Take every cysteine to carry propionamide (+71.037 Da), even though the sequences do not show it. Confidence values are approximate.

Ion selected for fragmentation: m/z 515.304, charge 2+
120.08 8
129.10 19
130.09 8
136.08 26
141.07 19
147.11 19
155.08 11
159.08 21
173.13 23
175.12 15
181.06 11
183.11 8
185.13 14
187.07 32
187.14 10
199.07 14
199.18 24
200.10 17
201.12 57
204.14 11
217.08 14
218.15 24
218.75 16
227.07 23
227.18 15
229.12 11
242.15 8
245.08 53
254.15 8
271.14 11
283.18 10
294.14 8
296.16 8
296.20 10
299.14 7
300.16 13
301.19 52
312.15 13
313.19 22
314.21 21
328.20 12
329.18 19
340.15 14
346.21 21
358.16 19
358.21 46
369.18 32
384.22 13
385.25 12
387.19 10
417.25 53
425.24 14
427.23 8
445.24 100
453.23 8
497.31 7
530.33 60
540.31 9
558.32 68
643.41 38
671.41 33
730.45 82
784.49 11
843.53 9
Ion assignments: 129.10 is y1-H2O | 130.09 is y1-NH3 | 147.11 is y1 | 159.08 is a2 | 187.07 is b2 | 201.12 is y2-NH3 | 218.15 is y2 | 271.14 is int. AQA | 296.20 is int. ISI-H2O | 300.16 is b3 | 313.19 is int. IAQ | 314.21 is int. ISI | 328.20 is y3-H2O | 329.18 is y3-NH3 | 346.21 is y3 | 369.18 is b4-H2O | 384.22 is int. IAQA | 387.19 is b4 | 417.25 is y4 | 530.33 is y5 | 643.41 is y6 | 730.45 is y7 | 843.53 is y8
Ranking:
1) ADISIIAQAK (prob. 0.99)
Modifications: none | Elemental formula: C45H80N12O15 | Calculated mass: 1028.5866 Da | Bond coverage: 8 of 9 | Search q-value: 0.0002 | Neutral mass: 1028.593 Da
Likely interfering peptide: EDLLISGPGK (2+, m/z 514.79): 204.14 is y2 | 245.08 is b2 | 301.19 is y3 | 358.16 is b3 | 358.21 is y4 | 445.24 is y5 | 558.32 is y6 | 671.41 is y7 | 784.49 is y8

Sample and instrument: Enzymatic digestion was performed using trypsin. MS instrument: Q Exactive.